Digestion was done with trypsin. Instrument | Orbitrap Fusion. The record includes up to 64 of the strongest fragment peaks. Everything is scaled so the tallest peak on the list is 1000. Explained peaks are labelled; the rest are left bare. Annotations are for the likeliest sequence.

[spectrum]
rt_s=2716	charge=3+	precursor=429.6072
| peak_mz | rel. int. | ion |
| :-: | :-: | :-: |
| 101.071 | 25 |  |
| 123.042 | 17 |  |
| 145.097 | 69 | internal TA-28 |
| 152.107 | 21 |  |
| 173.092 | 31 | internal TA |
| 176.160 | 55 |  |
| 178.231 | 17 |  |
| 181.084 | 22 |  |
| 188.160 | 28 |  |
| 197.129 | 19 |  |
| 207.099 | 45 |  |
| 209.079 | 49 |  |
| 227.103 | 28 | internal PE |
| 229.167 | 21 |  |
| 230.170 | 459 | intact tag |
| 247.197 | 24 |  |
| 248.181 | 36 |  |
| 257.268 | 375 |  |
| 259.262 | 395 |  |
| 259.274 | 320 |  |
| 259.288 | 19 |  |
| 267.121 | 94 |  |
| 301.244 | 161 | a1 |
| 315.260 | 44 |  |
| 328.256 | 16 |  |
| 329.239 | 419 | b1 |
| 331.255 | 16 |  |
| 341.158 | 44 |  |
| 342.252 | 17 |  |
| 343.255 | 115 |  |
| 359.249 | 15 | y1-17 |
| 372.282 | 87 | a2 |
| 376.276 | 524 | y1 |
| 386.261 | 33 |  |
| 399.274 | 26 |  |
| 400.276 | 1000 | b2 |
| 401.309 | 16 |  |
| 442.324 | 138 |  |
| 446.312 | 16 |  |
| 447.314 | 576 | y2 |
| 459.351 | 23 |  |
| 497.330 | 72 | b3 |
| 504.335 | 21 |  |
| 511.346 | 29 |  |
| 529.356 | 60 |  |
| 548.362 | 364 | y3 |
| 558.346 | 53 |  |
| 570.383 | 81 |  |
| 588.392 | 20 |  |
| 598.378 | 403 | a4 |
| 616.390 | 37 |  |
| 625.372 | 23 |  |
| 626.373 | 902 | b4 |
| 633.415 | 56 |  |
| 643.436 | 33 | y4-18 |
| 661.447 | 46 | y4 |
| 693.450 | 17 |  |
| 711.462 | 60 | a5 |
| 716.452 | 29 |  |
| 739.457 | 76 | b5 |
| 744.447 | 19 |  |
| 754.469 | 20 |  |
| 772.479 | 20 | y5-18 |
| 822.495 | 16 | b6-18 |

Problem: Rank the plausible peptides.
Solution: {"[+229.1629]-VAPELTAK[+229.1629]": "99%"}

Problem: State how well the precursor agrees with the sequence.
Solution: The error is -1.1 ppm relative to the theoretical m/z of 429.6077.